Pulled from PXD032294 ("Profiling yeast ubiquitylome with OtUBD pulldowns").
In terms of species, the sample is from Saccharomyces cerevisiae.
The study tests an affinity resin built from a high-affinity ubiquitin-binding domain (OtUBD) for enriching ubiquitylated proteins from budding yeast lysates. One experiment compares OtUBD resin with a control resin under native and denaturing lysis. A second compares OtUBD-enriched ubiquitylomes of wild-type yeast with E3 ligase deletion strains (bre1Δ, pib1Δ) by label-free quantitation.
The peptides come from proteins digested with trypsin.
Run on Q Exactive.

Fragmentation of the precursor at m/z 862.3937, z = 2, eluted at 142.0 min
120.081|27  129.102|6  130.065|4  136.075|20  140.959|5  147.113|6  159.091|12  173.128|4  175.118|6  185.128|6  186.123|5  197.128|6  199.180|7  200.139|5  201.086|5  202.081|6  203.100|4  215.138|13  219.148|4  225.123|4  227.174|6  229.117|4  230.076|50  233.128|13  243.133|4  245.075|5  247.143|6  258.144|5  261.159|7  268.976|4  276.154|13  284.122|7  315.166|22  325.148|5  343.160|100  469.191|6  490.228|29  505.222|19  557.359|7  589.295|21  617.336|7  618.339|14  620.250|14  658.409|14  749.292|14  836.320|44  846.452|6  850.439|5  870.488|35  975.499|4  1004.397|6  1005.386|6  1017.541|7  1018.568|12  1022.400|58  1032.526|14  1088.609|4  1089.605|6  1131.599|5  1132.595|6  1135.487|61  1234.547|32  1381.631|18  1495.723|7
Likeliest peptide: NDLFVIWSEDNDEK, firm
Molecular formula: C76H110N18O28
Monoisotopic mass: 1722.7737 Da
Precursor mass error: -0.5 ppm
Cleavages seen: 11 of 13
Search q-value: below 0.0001
From protein: DNA-directed RNA polymerase II subunit RPB1 (RPO21, P04050)
Protein positions: 1222-1235
Neutral mass: 1722.773 Da
Marked peaks: 147.113 is y(1), 276.154 is y(2), 505.222 is y(4), 620.250 is y(5), 749.292 is y(6), 836.320 is y(7), 1022.400 is y(8), 1135.487 is y(9), 1234.547 is y(10), 1381.631 is y(11), 230.076 is b(2), 343.160 is b(3), 490.228 is b(4), 589.295 is b(5), 129.102 is y(1)-H2O, 258.144 is y(2)-H2O, 1004.397 is y(8)-H2O, 325.148 is b(3)-H2O, 202.081 is a(2), 315.166 is a(3), 219.148 is int FV-CO, 229.117 is int DL, 245.075 is int ED, 247.143 is int FV, 261.159 is int LF, 120.081 is imm(F), 159.091 is imm(W)